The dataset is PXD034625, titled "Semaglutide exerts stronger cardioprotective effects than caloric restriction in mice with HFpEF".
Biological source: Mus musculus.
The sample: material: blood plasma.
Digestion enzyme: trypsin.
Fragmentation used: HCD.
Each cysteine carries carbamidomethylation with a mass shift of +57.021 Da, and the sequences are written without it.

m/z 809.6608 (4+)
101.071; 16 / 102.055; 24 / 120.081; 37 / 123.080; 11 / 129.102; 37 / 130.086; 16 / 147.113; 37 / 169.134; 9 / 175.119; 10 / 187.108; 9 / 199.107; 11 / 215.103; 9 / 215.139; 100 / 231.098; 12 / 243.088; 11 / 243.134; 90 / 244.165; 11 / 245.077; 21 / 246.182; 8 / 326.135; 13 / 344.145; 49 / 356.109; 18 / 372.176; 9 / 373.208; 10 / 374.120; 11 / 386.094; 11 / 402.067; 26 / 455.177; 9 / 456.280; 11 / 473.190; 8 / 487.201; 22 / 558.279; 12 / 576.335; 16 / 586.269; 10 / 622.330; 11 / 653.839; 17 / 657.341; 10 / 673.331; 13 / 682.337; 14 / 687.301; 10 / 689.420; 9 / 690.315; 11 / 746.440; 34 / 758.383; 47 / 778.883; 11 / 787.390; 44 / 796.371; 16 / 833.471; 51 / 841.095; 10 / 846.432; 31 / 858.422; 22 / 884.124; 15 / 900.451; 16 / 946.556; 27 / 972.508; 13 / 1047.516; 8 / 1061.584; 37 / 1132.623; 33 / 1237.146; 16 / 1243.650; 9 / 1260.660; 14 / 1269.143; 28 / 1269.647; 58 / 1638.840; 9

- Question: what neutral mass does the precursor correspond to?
  3234.614 Da, found by subtracting 1.00728 from the m/z and multiplying the difference by 4.

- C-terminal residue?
  K, lysine.

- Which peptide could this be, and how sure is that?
  * LEEDVLPEM(ox)GIKEVFTEQADLSGITEAKK, probability 99%

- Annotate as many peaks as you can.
  y1: 147.11
y5: 576.34
y6: 689.42
y7: 746.44
y8: 833.47
y9: 946.56
y10: 1061.58
y11: 1132.62
y23++: 1269.14
y23+++: 846.43
y24+++: 884.12
b2: 243.13
b3: 372.18
b4: 487.20
b5: 586.27
y1-H2O: 129.10
y1-NH3: 130.09
y12-NH3: 1243.65
y12-NH3++: 622.33
y23-CH4SO++: 1237.15
a2: 215.14
a5: 558.28
internal-DV-CO: 187.11
internal-DV: 215.10
internal-TE: 231.10
internal-ED: 245.08
internal-EDV-H2O: 326.14
internal-EDV: 344.15
internal-EED-H2O: 356.11
internal-EED: 374.12
internal-EEDV: 473.19
Imm-Q: 101.07
Imm-E: 102.06
Imm-F: 120.08
y23++ 13C: 1269.65

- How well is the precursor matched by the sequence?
  -2.4 ppm, based on a calculated m/z of 809.6627.